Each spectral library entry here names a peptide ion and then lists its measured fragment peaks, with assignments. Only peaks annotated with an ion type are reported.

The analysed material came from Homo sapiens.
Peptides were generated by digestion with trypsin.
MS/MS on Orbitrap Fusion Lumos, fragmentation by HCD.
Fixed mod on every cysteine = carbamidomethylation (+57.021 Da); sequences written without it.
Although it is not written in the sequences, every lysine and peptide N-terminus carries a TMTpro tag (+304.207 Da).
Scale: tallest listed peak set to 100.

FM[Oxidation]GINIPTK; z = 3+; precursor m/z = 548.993
[
649.421 / 100 [y3]
656.340 / 51 [b3]
883.466 / 48 [b5]
451.320 / 44 [y1]
552.368 / 35 [y2]
325.214 / 30 [y3++]
599.319 / 22 [b2]
769.424 / 21 [b4]
452.283 / 19 [b1]
819.469 / 18 [b5-CH4SO]
120.081 / 14 [imm F]
143.118 / 10 [internal GI-CO]
200.139 / 7 [internal IN-CO]
592.341 / 7 [b3-CH4SO]
171.113 / 6 [internal GI]
741.429 / 6 [a4]
631.410 / 6 [y3-H2O]
705.426 / 6 [b4-CH4SO]
305.214 / 6 [cleaved tag]
424.288 / 5 [a1]
996.551 / 5 [b6]
932.553 / 4 [b6-CH4SO]
228.134 / 4 [internal IN]
535.320 / 4 [b2-CH4SO]
]
Conf.: 0.99

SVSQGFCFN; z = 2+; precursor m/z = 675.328
[
120.081 / 100 [imm F]
763.427 / 93 [b5]
910.495 / 56 [b6]
280.111 / 46 [internal FC-CO]
706.406 / 40 [b4]
491.315 / 38 [b2]
882.500 / 34 [a6]
578.347 / 28 [b3]
280.129 / 27 [y2]
308.106 / 20 [internal FC]
392.247 / 20 [b1]
1070.526 / 18 [b7]
263.102 / 16 [y2-NH3]
1042.531 / 15 [a7]
440.160 / 11 [y3]
560.336 / 11 [b3-H2O]
688.395 / 9 [b4-H2O]
678.411 / 7 [a4]
463.320 / 6 [a2]
745.417 / 6 [b5-H2O]
423.133 / 5 [y3-NH3]
365.128 / 5 [internal GFC]
473.305 / 5 [b2-H2O]
305.214 / 5 [cleaved tag]
]
Conf.: 0.99

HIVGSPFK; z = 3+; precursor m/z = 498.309
[
442.274 / 100 [b1]
451.320 / 41 [y1]
598.389 / 34 [y2]
695.442 / 27 [y3]
555.358 / 24 [b2]
348.224 / 16 [y3++]
221.640 / 15 [b1++]
414.279 / 12 [a1]
278.182 / 12 [b2++]
839.495 / 11 [y5]
305.214 / 8 [cleaved tag]
390.738 / 7 [b5-H2O++]
654.427 / 7 [b3]
356.227 / 6 [b4++]
780.469 / 5 [b5-H2O]
711.448 / 5 [b4]
527.363 / 5 [a2]
327.717 / 4 [b3++]
798.480 / 4 [b5]
120.081 / 4 [imm F]
157.097 / 3 [internal VG]
770.485 / 3 [a5]
782.474 / 3 [y4]
110.071 / 3 [imm H]
]
Conf.: 0.99

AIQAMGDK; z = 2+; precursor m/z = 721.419
[
376.251 / 100 [b1]
451.320 / 97 [y1]
991.517 / 75 [b7]
489.336 / 72 [b2]
623.368 / 68 [y3]
688.431 / 54 [b4]
617.394 / 54 [b3]
1066.588 / 52 [y7]
825.445 / 50 [y5]
754.408 / 47 [y4]
305.214 / 45 [cleaved tag]
819.472 / 45 [b5]
936.476 / 30 [y6-NH3]
953.505 / 28 [y6]
712.414 / 27 [precursor-H2O++]
348.256 / 20 [a1]
]
Conf.: 0.99